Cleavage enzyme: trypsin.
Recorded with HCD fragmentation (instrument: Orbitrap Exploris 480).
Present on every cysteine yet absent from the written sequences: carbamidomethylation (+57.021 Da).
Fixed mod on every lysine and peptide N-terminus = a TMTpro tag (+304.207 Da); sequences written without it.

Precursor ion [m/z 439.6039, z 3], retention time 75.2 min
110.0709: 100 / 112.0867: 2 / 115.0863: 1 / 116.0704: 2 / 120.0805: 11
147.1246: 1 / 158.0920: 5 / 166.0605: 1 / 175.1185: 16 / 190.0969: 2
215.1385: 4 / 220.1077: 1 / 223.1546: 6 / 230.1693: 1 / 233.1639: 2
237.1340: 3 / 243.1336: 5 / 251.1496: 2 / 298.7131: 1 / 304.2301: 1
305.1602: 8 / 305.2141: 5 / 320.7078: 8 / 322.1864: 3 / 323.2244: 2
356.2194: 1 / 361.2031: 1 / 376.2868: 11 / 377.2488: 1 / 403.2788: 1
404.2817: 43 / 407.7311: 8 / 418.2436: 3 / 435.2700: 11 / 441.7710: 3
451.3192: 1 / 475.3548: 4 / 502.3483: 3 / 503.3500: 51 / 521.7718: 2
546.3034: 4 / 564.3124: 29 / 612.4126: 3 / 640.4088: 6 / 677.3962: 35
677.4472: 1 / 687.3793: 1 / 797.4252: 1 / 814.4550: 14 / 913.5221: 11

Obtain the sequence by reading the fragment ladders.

The neutral mass of the precursor (m/z 439.6039, 3+) is 1315.790 Da.

y series read C-terminus first; origin at water plus a proton (19.018):
y1 175.1185: +156.1007 = R
y2 322.1864: +147.0679 = F
y3 435.2700: +113.0836 = L/I
y4 564.3124: +129.0424 = E
y5 677.3962: +113.0838 = L/I
y6 814.4550: +137.0588 = H
y7 913.5221: +99.0671 = V
Interval from the last y ion to the full peptide (MH+): 403.28 = V with the terminal +304.21

b ions in order from the N-terminus, measured from a proton (1.007):
b1 404.2817: +403.2744 = V with the terminal +304.21
b2 503.3500: +99.0683 = V
b3 640.4088: +137.0588 = H

The match is the peptide VVHIELFR. Its calculated mass is 1315.794 Da. The masses do not tell L from I, so that choice is not read from the ladders.

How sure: very strong
Ion assignments: 110.0709 immonium H | 112.0867 immonium R-NH3 | 120.0805 immonium F | 158.0920 y1-NH3 | 175.1185 y1 | 215.1385 int. IE-CO | 223.1546 int. HI-CO | 237.1340 int. VH | 243.1336 int. IE | 251.1496 int. HI | 305.1602 y2-NH3 | 305.2141 tag ion | 320.7078 b3^2 | 322.1864 y2 | 356.2194 int. IEL | 376.2868 a1 | 377.2488 b4^2 | 404.2817 b1 | 407.7311 y6^2 | 418.2436 y3-NH3 | 435.2700 y3 | 441.7710 b5^2 | 475.3548 a2 | 503.3500 b2 | 546.3034 y4-H2O | 564.3124 y4 | 612.4126 a3 | 640.4088 b3 | 677.3962 y5 | 797.4252 y6-NH3 | 814.4550 y6 | 913.5221 y7